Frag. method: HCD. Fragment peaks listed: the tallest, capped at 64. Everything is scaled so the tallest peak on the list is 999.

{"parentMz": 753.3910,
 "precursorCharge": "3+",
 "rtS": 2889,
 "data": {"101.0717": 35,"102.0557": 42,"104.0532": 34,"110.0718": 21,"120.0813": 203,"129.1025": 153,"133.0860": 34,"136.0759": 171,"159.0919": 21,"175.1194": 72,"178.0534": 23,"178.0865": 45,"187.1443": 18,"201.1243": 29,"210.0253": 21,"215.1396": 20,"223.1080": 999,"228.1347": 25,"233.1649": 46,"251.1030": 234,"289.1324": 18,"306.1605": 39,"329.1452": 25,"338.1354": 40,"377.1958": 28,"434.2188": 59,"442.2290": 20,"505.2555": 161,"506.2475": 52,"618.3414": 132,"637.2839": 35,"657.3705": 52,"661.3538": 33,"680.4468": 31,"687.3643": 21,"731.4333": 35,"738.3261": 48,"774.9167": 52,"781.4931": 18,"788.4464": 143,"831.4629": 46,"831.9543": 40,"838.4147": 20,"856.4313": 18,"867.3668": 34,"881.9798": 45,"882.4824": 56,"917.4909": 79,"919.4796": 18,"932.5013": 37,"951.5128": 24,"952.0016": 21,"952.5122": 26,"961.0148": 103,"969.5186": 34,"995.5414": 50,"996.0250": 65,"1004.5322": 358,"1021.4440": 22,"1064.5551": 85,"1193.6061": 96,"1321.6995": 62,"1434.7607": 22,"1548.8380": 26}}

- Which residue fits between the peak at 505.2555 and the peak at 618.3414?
  Spacing 113.0859 -> leucine or isoleucine (L/I), residue mass 113.0841.

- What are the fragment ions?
  y1	175.12
y2	306.16
y3	434.22
y4	505.26
y5	618.34
y6	731.43
y7	788.45
y8	917.49
y9	1064.56
y10	1193.61
y11	1321.70
y11^2	661.35
y13	1548.84
y13^2	774.92
y14^2	831.46
y15^2	881.98
y16^2	932.50
y17^2	961.01
y18^2	1004.53
b2	251.10
b3	338.14
y2-NH3	289.13
y17-H2O^2	952.00
y17-NH3^2	952.51
y18-NH3^2	996.03
a2	223.11
internal TL-CO	187.14
internal TL	215.14
internal LN	228.13
imm Q	101.07
imm E	102.06
imm M	104.05
imm F	120.08
imm Y	136.08
y15^2 M+1	882.48

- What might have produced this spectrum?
  SYSGTTLNLKEFEGLLAQMR
Probability correct: 0.99
Alternative assignments: none close

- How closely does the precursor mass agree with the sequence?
  The calculated m/z comes out at 753.3877, for an error of +4.4 ppm.

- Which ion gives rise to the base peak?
  At m/z 223.1080 the ion is a2, which denotes the first 2 residues (SY), charge 1+, minus CO.

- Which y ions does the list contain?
  y1, y2, y3, y4, y5, y6, y7, y8, y9, y10, y11, y13, y14, y15, y16, y17 and y18.